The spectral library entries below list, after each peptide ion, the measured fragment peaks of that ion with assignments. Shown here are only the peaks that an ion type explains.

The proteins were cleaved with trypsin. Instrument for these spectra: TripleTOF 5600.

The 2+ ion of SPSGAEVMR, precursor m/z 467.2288
306.165 7 y2
400.179 5 b5
405.230 17 y3
458.227 8 prec-H2O++
534.276 26 y4
605.311 20 y5
662.333 41 y6
749.364 100 y7
759.349 8 b8
846.426 17 y8
Match confidence: 99%

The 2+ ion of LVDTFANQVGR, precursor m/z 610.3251
429.234 11 b4
573.310 18 y5
627.321 7 y6-NH3
644.348 40 y6
761.388 9 b7
791.416 29 y7
892.472 26 y8
1007.490 100 y9
1106.566 10 y10
Match confidence: 99%

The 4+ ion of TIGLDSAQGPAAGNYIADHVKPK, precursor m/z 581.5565
101.072 19 immonium Q
155.082 17 int GP
187.143 100 a2
215.139 22 b2
226.120 21 int GPA
226.155 28 y2-H2O
244.165 85 y2
272.165 21 b3
286.139 29 int GLD
297.158 17 int GPAA
324.133 42 int ADH
372.260 34 y3
373.171 20 int GLDS
399.223 18 int IGLD
406.176 18 int AGNY
423.202 29 int ADHV
471.328 17 y4
494.272 16 y14+++
569.297 33 b6-H2O
574.263 18 int PAAGNY
587.302 20 b6
608.389 50 y5
640.333 23 b7-H2O
658.349 18 b7
723.412 26 y6
794.455 81 y7
843.419 24 b9
907.533 48 y8
1070.607 24 y9
1241.654 50 y11
1312.712 40 y12
1383.748 31 y13
1480.801 58 y14
1537.814 66 y15
1648.847 31 y16-NH3
Match confidence: 99%

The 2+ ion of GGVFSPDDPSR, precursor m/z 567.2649
120.081 16 immonium F
175.119 6 y1
214.115 16 b3
359.204 79 y3
361.181 7 b4
420.223 20 a5
448.222 13 b5
474.227 15 y4
589.252 8 y5
668.289 5 y6-H2O
686.308 100 y6
773.336 67 y7
872.390 5 b9
920.412 50 y8
Match confidence: 99%